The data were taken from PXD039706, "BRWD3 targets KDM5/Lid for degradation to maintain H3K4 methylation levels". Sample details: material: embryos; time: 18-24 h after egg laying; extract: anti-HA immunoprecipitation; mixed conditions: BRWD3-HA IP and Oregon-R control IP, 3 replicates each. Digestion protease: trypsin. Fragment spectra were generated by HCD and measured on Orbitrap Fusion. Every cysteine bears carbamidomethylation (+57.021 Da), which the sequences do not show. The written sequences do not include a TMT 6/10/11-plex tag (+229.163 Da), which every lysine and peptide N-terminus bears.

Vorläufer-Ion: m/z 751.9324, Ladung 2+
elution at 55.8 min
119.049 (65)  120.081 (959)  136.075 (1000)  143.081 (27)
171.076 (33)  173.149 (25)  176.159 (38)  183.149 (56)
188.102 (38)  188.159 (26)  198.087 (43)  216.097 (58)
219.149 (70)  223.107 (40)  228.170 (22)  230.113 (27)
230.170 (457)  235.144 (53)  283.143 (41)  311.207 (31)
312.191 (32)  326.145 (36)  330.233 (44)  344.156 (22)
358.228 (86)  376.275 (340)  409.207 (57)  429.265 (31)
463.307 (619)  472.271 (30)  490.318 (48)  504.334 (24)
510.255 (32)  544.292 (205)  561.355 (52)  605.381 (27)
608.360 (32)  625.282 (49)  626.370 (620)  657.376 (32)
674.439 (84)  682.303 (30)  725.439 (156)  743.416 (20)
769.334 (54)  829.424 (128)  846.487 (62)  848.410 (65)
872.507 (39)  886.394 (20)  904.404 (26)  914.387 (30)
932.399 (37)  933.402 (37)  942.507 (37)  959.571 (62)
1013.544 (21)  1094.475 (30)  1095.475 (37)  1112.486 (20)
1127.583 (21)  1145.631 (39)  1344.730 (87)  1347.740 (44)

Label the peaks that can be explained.
y1 +K 376.275, y2 +N 490.318, y3 +A 561.355, y4 +L 674.439, y6 +GD 846.487, y7 +I 959.571, y9 +AD 1145.631, b1 +Q 358.228, b2 +A 429.265, b3 +D 544.292, b4 +I 657.376, b6 +GD 829.424, b7 +L 942.507, b8 +A 1013.544, b9 +N 1127.583, a1 330.233, parent-17^2+ 743.416, intact tag 230.170

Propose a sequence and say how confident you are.
QADIGDLANK
Confidence in the match: 0.99

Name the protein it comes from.
RE40518p (TwdlM, Q9VBE2), residues 196 to 205 (shared; other genes: 2).

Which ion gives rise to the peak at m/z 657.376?
mz=657.376; ion=b4; description=the first 4 residues (QADI), charge 1+